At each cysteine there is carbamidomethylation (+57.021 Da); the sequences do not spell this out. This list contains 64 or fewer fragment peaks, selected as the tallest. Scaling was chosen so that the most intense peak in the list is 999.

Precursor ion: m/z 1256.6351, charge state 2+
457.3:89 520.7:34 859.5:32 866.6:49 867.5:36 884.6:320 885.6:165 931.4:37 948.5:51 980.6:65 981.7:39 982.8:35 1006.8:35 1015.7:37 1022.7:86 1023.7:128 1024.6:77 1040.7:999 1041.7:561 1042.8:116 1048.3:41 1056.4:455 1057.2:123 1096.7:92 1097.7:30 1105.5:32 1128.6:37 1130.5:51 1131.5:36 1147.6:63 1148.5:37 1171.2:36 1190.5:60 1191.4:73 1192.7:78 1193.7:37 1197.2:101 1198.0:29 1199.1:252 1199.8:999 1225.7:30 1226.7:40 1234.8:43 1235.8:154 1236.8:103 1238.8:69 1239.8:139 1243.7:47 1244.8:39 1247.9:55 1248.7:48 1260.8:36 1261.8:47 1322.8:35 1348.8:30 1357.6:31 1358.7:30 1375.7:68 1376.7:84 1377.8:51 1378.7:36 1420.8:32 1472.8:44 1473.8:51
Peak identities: 457.3 y4 | 859.5 b9-H2O | 884.6 y8 | 885.6 y8 isotope | 931.4 b10-NH3 | 948.5 b10 | 1006.8 y19++ | 1022.7 y10-H2O | 1023.7 y10-NH3 | 1024.6 y10-NH3 isotope | 1040.7 y10 | 1041.7 y10 isotope | 1056.4 y20++ | 1096.7 b23-H2O++ | 1130.5 b12-NH3 | 1131.5 b12-NH3 isotope | 1147.6 b12 | 1148.5 b12 isotope | 1199.1 y24++ | 1234.8 y12-H2O | 1235.8 y12-NH3 | 1236.8 y12-NH3 isotope | 1243.7 b13-NH3 | 1244.8 b13-NH3 isotope | 1260.8 b13 | 1348.8 y13-NH3 | 1357.6 b14 | 1358.7 b14 isotope | 1472.8 b15 | 1473.8 b15 isotope
Candidate sequences: {"DGGGDVYVNAQALPDGVSALRPGQR": "90%"}
Mods: none
Molecular formula: C106H170N34O37
Monoisotopic mass: 2511.2466 Da
Cleavages seen: 10 of 24
Source protein: Cold-shock protein (H641_09009, U1F7B3)
Position in protein: 21-45
Organism: Cutibacterium granulosum
Stretches of unproven order: G2-D5, Y7-A10, Q11-A12, G16-V17, S18-R21, P22-R25

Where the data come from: Sample organism: Cutibacterium granulosum DSM 20700. Enzyme used for proteolysis: trypsin. MS2 spectra: CID, acquired on Orbitrap Fusion Lumos. MS2 resolution: low (0.5 m/z tolerance).